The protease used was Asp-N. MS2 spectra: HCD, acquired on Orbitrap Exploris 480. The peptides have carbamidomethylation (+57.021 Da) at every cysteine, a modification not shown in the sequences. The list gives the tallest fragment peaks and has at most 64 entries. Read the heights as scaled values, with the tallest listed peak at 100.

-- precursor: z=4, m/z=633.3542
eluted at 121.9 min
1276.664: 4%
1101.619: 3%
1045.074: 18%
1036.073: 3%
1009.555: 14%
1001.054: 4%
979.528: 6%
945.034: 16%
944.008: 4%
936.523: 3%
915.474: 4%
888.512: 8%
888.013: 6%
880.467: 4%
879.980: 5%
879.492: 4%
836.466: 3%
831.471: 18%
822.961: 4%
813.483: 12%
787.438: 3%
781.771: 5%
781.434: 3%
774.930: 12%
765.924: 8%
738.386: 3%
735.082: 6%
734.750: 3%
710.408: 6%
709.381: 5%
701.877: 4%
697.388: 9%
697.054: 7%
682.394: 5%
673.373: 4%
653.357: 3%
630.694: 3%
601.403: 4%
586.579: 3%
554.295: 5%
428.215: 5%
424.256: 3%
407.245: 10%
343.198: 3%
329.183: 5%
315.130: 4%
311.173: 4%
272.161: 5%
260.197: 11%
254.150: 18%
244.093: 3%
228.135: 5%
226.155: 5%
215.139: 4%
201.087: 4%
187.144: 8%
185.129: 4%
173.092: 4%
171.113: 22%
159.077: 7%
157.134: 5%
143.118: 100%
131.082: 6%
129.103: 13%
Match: GIGTLAENLLEALREHPDVNKKI (99%)
Calculated monoisotopic mass: 2529.3915 Da; Explained intensity: 84%; Cleavages seen: 13 of 22; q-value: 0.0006; Specificity: one end was not made by the enzyme; Order not shown by the fragments: G1-I2, A12-H16, P17-D18, V19-K21, K22-I23
Explained peaks:
1276.664: 4% [?]
1101.619: 3% [y19^2]
1045.074: 18% [y18^2]
1036.073: 3% [y18-H2O^2]
1009.555: 14% [y17^2]
1001.054: 4% [?]
979.528: 6% [?]
945.034: 16% [y16^2]
944.008: 4% [?]
936.523: 3% [y16-NH3^2]
915.474: 4% [?]
888.512: 8% [y15^2 isotope]
888.013: 6% [y15^2]
880.467: 4% [?]
879.980: 5% [?]
879.492: 4% [y15-NH3^2]
836.466: 3% [?]
831.471: 18% [y14^2]
822.961: 4% [y14-NH3^2]
813.483: 12% [y7]
787.438: 3% [y21^3]
781.771: 5% [?]
781.434: 3% [?]
774.930: 12% [y13^2]
765.924: 8% [y13-H2O^2]
738.386: 3% [b8-H2O]
735.082: 6% [y19^3 isotope]
734.750: 3% [y19^3]
710.408: 6% [y12^2]
709.381: 5% [?]
701.877: 4% [?]
697.388: 9% [y18^3 isotope]
697.054: 7% [y18^3]
682.394: 5% [?]
673.373: 4% [y17^3]
653.357: 3% [?]
630.694: 3% [?]
601.403: 4% [y5]
586.579: 3% [?]
554.295: 5% [PDVNK internal]
428.215: 5% [LAEN internal]
424.256: 3% [b5-H2O]
407.245: 10% [y7^2]
343.198: 3% [GTLA internal]
329.183: 5% [b4]
315.130: 4% [AEN internal]
311.173: 4% [b4-H2O]
272.161: 5% [IGT internal]
260.197: 11% [y2]
254.150: 18% [IGT-H2O internal]
244.093: 3% [EN internal]
228.135: 5% [b3]
226.155: 5% [?]
215.139: 4% [TL internal]
201.087: 4% [AE internal]
187.144: 8% [TL-CO internal]
185.129: 4% [LA internal]
173.092: 4% [AE-CO internal]
171.113: 22% [b2]
159.077: 7% [GT internal]
157.134: 5% [LA-CO internal]
143.118: 100% [a2]
131.082: 6% [GT-CO internal]
129.103: 13% [?]